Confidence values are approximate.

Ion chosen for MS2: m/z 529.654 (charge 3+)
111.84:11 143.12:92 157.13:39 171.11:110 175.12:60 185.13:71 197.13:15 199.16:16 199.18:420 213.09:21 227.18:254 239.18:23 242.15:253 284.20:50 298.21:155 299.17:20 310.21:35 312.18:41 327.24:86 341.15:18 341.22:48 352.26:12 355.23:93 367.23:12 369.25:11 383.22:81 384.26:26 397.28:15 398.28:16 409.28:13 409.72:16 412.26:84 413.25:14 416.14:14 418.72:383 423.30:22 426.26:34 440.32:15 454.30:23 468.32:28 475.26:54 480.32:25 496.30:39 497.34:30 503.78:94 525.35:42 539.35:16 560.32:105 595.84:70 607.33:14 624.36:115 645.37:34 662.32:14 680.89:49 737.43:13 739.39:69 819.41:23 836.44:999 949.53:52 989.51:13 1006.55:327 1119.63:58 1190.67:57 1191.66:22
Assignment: LLAVALGLPDQIAHR
How sure: 0.99
Molecular formula: C72H123N21O19; Matched intensity: 87%; Backbone bonds with an ion: 14 of 14; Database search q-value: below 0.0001; From protein: GMP synthase [glutamine-hydrolyzing] subunit B (guaAB, Q6LYU3); Protein positions: 171-185; Organism: Methanococcus maripaludis; Precursor neutral mass: 1585.940 Da; Residues the ladder does not order: none
Assigned peaks:
111.84 11 ?
143.12 92 int. AV-28
157.13 39 int. LA-28
171.11 110 int. AV
175.12 60 y1
185.13 71 int. LA
197.13 15 ?
199.16 16 ?
199.18 420 a2
213.09 21 int. PD
227.18 254 b2
239.18 23 ?
242.15 253 int. QI
284.20 50 int. LAV
298.21 155 b3
299.17 20 ?
310.21 35 ?
312.18 41 y2
327.24 86 ?
341.15 18 int. PDQ
341.22 48 int. VALG
352.26 12 ?
355.23 93 int. LAVA
367.23 12 ?
369.25 11 ?
383.22 81 y3
384.26 26 ?
397.28 15 b4
398.28 16 ?
409.28 13 ?
409.72 16 y7-18^2
412.26 84 ?
413.25 14 ?
416.14 14 ?
418.72 383 y7^2
423.30 22 ?
426.26 34 ?
440.32 15 a5
454.30 23 ?
468.32 28 b5
475.26 54 y8^2
480.32 25 ?
496.30 39 y4
497.34 30 ?
503.78 94 y9^2
525.35 42 ?
539.35 16 ?
560.32 105 y10^2
595.84 70 y11^2
607.33 14 y5-17
624.36 115 y5
645.37 34 y12^2
662.32 14 ?
680.89 49 y13^2
737.43 13 y14^2
739.39 69 y6
819.41 23 y7-17
836.44 999 y7
949.53 52 y8
989.51 13 y9-17
1006.55 327 y9
1119.63 58 y10
1190.67 57 y11
1191.66 22 ?

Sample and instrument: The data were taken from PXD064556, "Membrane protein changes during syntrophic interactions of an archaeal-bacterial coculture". Species listed for the study: Nitratidesulfovibrio vulgaris str. Hildenborough and Methanococcus maripaludis S2. Conditions of this sample: treatment: monoculture; material: whole cells; medium: CCMA medium, anaerobic, 37 °C; time: stationary phase. The peptides result from digestion with trypsin. Instrument and fragmentation method: Orbitrap Exploris 480, HCD.